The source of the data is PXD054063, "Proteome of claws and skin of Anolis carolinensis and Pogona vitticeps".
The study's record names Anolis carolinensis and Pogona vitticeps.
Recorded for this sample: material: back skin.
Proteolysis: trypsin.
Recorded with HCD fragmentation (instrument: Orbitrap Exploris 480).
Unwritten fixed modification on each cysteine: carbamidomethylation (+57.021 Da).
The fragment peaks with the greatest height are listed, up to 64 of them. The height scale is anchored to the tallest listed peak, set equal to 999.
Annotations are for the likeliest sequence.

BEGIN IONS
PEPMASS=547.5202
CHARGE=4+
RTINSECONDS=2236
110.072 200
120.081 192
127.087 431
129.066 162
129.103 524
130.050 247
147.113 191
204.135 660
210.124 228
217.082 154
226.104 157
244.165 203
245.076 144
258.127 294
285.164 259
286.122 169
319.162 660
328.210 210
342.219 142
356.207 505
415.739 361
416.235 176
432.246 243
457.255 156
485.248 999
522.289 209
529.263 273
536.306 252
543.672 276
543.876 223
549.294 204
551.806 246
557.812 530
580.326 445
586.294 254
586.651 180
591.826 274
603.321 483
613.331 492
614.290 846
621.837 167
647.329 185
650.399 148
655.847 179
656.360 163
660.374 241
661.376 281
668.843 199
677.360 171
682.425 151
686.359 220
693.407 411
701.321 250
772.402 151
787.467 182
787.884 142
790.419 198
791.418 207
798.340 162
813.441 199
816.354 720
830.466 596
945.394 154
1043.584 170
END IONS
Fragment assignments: 580.326 is y(4); 693.407 is y(5) +L; 830.466 is y(6) +H; 415.739 is y(6)^2+; 1043.584 is y(8) +NV; 522.289 is y(8)^2+; 557.812 is y(9)^2+ +A; 621.837 is y(10)^2+ +Q; 686.359 is y(11)^2+ +E; 285.164 is b(2) +RQ; 356.207 is b(3) +A; 485.248 is b(4) +E; 614.290 is b(5) +E; 701.321 is b(6) +S; 816.354 is b(7) +D; 945.394 is b(8) +E; 813.441 is y(6)-NH3; 549.294 is y(9)-NH3^2+; 613.331 is y(10)-NH3^2+; 677.360 is y(11)-H2O^2+; 798.340 is b(7)-H2O; 328.210 is a(3); 457.255 is a(4); 586.294 is a(5); 217.082 is internal ES; 245.076 is internal DE; 110.072 is immonium H; 120.081 is immonium F
Proposed peptide: RQAEESDEQANVHLSK(+43.01)FR
ID confidence: fair
Precursor neutral mass: 2186.052 Da